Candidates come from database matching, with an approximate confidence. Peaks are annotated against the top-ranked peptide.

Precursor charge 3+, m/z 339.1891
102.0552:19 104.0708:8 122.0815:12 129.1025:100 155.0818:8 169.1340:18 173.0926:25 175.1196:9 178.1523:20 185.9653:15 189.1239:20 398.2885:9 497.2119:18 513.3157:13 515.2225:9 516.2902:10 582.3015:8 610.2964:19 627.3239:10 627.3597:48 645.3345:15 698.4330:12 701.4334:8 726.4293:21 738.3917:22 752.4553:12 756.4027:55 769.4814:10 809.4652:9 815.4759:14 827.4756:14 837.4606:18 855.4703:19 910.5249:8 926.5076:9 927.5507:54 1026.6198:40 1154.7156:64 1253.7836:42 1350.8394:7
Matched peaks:
y2 +VA 189.1239
y6 701.4334
y7 +N 815.4759
b8 926.5076
a2 173.0926
imm E 102.0552
Potential peptides:
- AENDRLKVA: fairly high, 90%
- RTLQQEAVA: very low, 5%
More than one peptide fits the precursor and some of the fragments.
Molecular formula: C42H74N14O15 | Precursor mass error: -0.3 ppm | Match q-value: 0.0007 | Organism: Homo sapiens | Neutral mass: 1014.545 Da | Order taken from the database: A1-E2, D4-K7

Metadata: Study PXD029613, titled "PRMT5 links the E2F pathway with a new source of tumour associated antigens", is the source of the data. Organism(s): Homo sapiens. Experimental condition: strain: HCT116; material: colon cancer cells. No digest: the peptides were measured without adding a protease. Which instrument? Orbitrap Fusion Lumos.